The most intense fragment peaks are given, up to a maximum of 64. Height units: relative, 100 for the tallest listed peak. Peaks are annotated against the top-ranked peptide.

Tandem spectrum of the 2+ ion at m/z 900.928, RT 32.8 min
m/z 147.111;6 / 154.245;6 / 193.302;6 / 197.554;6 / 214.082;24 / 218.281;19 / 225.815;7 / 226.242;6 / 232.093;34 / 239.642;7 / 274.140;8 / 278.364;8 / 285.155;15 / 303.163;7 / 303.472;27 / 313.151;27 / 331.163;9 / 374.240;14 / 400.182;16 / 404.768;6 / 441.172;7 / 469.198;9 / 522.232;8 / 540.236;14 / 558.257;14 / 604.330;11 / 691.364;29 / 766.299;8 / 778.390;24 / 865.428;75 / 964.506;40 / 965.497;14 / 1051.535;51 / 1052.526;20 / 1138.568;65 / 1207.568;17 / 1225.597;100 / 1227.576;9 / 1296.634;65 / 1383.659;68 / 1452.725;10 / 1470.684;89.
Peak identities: 147.111 [y1] | 374.240 [y3] | 604.330 [y5] | 691.364 [y6] | 778.390 [y7] | 865.428 [y8] | 964.506 [y9] | 1051.535 [y10] | 1138.568 [y11] | 1225.597 [y12] | 1296.634 [y13] | 1383.659 [y14] | 1470.684 [y15] | 232.093 [b3] | 331.163 [b4] | 1207.568 [y12-H2O] | 214.082 [b3-H2O] | 313.151 [b4-H2O] | 400.182 [b5-H2O] | 558.257 [b7-H2O] | 274.140 [internal-SVS]
Top hit: SGSVSSASSSVSSSTENLK
Certainty: 0.99
Formula: C70H121N21O34
Matched intensity: 78%
Backbone bonds with an ion: 14 of 18
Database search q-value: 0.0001

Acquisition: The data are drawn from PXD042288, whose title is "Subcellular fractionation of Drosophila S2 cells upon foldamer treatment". Sample from Drosophila melanogaster. Conditions of this sample: material: cultured cells; medium: Schneider's Drosophila medium; time: 48 h. The protease here was trypsin. For these measurements the instrument was Q Exactive HF and fragmentation was done by HCD.